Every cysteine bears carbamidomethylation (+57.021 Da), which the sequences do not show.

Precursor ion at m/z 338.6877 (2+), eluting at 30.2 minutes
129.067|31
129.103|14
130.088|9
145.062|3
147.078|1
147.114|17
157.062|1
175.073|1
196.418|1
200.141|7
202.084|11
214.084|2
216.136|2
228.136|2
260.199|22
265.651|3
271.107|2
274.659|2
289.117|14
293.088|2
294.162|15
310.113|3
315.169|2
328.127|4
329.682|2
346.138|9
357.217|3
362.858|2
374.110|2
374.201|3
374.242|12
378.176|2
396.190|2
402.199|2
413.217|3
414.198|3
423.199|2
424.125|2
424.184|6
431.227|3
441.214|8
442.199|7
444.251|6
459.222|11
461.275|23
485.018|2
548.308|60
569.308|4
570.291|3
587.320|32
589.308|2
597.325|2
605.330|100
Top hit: AGSSNLK (0.99)
Mods: none
Molecular formula: C27H49N9O11
Theoretical neutral mass: 675.3552 Da
Precursor error: +8.4 ppm
Matched intensity: 83%
From protein: Aldehyde dehydrogenase, mitochondrial (ALDH2, P05091)
Organism: Homo sapiens
Order taken from the database: none
Explained peaks: 129.07 b2, 129.10 y1-18, 130.09 y1-17, 145.06 int. GS, 147.08 int. SS-28, 147.11 y1, 157.06 int. SS-18, 175.07 int. SS, 200.14 int. NL-28, 202.08 int. SN, 228.14 int. NL, 260.20 y2, 265.65 y5-18(2+), 271.11 int. SSN-18, 274.66 y5(2+), 289.12 int. SSN, 294.16 y6-18(2+), 315.17 int. SNL, 329.68 precursor-18(2+), 346.14 int. GSSN, 357.22 y3-17, 374.24 y3, 402.20 int. SSNL, 444.25 y4-17, 461.28 y4, 548.31 y5, 587.32 y6-18, 605.33 y6

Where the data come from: This sample is of Homo sapiens origin. The fragments were produced by HCD.